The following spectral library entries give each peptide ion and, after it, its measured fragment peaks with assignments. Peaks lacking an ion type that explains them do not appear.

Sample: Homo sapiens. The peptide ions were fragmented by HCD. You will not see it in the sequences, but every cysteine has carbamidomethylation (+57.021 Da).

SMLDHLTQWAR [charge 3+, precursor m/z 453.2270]
101.071	4	imm Q
104.053	10	imm M
110.071	52	imm H
159.092	6	imm W
175.118	24	y1+
191.084	100	a2+
219.079	19	b2+
223.155	14	internal-HL-CO
246.155	17	y2+
251.148	18	internal-HL
253.092	24	internal-DH
366.176	48	internal-LDH
432.234	30	y3+
447.237	13	y7-H2O++
456.244	51	y7++
479.259	9	internal-LDHL
504.752	5	y8-H2O++
513.758	19	y8++
560.291	24	y4+
561.292	30	y9-H2O++
570.300	47	y9++
635.815	6	y10++
661.340	77	y5+
774.422	49	y6+
911.488	4	y7+
ID confidence: 99%

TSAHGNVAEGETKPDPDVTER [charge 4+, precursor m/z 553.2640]
110.071	31	imm H
175.119	13	y1+
189.087	4	b2+
266.125	87	internal-AHG
284.628	8	b6++
285.156	47	internal-NVA
298.104	5	internal-EGE-H2O
316.114	5	internal-EGE
334.161	10	b7++
358.682	7	y6++
405.208	12	y3+
416.196	13	y7++
417.163	7	internal-EGET
425.168	5	internal-PDPD
425.196	18	b9-H2O++
464.723	6	y8++
504.277	32	y4+
524.231	4	internal-PDPDV
528.768	16	y9++
540.251	9	a6+
568.247	40	b6+
619.302	6	y5+
639.320	14	a7+
649.300	8	b7-H2O+
667.315	48	b7+
672.326	14	y12++
698.340	6	y6-H2O+
699.326	5	y6-NH3+
716.357	100	y6+
727.842	10	y13-H2O++
736.844	11	y13++
738.354	14	b8+
928.437	77	y8+
ID confidence: 99%

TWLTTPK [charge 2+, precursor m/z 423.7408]
129.103	10	y1-H2O+
130.086	4	y1-NH3+
147.113	9	y1+
159.092	7	imm W
187.144	2	internal-LT-CO
197.129	2	internal-LT-H2O
199.108	1	internal-TP
215.139	2	internal-LT
226.155	10	y2-H2O+
244.166	67	y2+
260.140	79	a2+
270.124	3	b2-H2O+
272.177	3	internal-WL-CO
288.135	41	b2+
300.171	2	internal-WL
327.204	5	y3-H2O+
345.214	16	y3+
364.703	10	y6-NH3++
373.215	2	y6++
401.221	2	b3+
428.250	3	y4-H2O+
446.261	17	y4+
484.256	1	b4-H2O+
541.336	9	y5-H2O+
559.346	100	y5+
745.425	12	y6+
ID confidence: 99%

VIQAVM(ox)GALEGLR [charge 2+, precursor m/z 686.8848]
101.071	52	imm Q
104.053	10	imm M
171.112	3	internal-AV
172.108	10	internal-QA-CO
175.119	29	y1+
185.130	6	internal-AL
185.164	100	a2+
200.102	25	internal-QA
213.159	40	b2+
242.149	21	internal-IQ
271.177	3	y2-NH3+
288.203	3	y2+
299.171	23	internal-QAV
313.187	13	internal-IQA
341.218	46	b3+
345.224	29	y3+
384.260	3	a4+
412.255	39	b4+
431.724	11	y8++
474.269	23	y4+
481.263	7	y9++
511.326	8	b5+
548.809	4	y11-CH4SO++
571.802	47	y11-H2O++
580.803	8	y11++
587.349	24	y5+
658.383	13	y6+
715.407	70	y7+
798.446	39	y8-CH4SO+
862.444	62	y8+
897.516	31	y9-CH4SO+
961.510	39	y9+
968.551	36	y10-CH4SO+
1032.552	45	y10+
1143.581	7	y11-NH3+
1160.602	21	y11+
ID confidence: 99%

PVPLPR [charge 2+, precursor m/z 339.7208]
169.135	55	a2+
175.120	3	y1+
183.150	3	internal-PL-CO
197.130	13	b2+
211.146	3	internal-PL
241.659	8	y4++
255.146	10	y2-NH3+
272.173	11	y2+
368.231	1	y3-NH3+
385.259	3	y3+
465.285	2	y4-NH3+
482.312	100	y4+
581.380	4	y5+
ID confidence: 99%